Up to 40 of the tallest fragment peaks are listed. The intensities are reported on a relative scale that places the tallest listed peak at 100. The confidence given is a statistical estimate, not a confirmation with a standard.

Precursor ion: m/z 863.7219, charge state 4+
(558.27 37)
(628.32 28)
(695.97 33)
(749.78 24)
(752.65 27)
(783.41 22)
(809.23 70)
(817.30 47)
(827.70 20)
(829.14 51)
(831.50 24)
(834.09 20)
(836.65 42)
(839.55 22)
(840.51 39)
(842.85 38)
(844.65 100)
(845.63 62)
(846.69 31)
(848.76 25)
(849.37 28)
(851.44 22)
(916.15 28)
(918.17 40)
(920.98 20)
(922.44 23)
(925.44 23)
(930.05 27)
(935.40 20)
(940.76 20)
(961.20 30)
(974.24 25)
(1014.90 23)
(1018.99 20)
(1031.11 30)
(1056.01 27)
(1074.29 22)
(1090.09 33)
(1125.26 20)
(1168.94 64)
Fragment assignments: 558.27 b_4, 695.97 y_12(2+), 752.65 y_13(2+), 809.23 y_14(2+), 817.30 y_22(3+), 844.65 y_15(2+), 918.17 b_16(2+), 1031.11 b_18(2+), 1090.09 y_19(2+), 1125.26 y_20(2+), 1168.94 y_21(2+) or b_20(2+)
Potential peptides:
- [TMT6plex]-GGVDDEVTLSAYITIALLEM[Oxidation]PLPVTHPVVR selected as M+1 (prob. 35%)
- anything else (prob. 65%)
Measured neutral mass: 3450.858 Da (M+1 peak)

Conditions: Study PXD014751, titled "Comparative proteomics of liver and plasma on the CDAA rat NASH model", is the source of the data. The sample comes from Rattus norvegicus. Sample details: strain: Han Wistar (RjHan:WI); time: 12 weeks on diet; diet: CDAA and CSAA animals mixed in one TMT plex. Cleavage enzyme: trypsin. Acquired on Orbitrap Fusion Lumos with CID. Fragment m/z values are accurate only to about 0.5.